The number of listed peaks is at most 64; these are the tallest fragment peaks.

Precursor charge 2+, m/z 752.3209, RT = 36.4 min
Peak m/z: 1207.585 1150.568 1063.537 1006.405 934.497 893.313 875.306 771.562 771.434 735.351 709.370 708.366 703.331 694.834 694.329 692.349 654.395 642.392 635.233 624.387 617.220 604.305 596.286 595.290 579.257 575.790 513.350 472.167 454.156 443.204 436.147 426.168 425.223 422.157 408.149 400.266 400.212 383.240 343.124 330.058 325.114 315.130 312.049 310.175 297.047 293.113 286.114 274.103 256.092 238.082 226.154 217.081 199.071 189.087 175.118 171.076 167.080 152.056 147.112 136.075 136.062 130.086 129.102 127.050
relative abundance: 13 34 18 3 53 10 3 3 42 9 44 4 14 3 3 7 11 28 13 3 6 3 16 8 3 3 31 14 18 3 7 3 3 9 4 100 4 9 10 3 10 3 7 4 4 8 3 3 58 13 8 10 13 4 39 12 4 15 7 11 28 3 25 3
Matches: {"S(ph)EGSEYEEIPKR": "likely", "S(ph)EGSEYEELPKR": "long shot"}
Ion assignments for the first candidate: immonium Y = 136.075, y1+ = 175.118, internal SE-CO = 189.087, b2-H3PO4+ = 199.071, internal SE = 217.081, internal PK = 226.154, b3-H3PO4+ = 256.092, internal EGS = 274.103, internal EY = 293.113, b2+ = 297.047, b4-H3PO4+ = 343.124, y3-NH3+ = 383.240, y3+ = 400.266, internal EYE = 422.157, b5-H3PO4+ = 472.167, y4+ = 513.350, y9++ = 575.790, y10-H2O++ = 595.290, y10++ = 604.305, y5-H2O+ = 624.387, b6-H3PO4+ = 635.233, y5+ = 642.392, p-H3PO4++ = 703.331, y6+ = 771.434, b8-H3PO4+ = 893.313, y7+ = 934.497, b9-H3PO4+ = 1006.405, y8+ = 1063.537, y9+ = 1150.568, y10+ = 1207.585

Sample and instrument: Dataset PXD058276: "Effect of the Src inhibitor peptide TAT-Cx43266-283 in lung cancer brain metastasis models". The biological source of the sample is Mus musculus. Conditions of this sample: extract: phosphopeptides (titanium dioxide enrichment). Proteolysis: trypsin. Acquisition instrument: Q Exactive.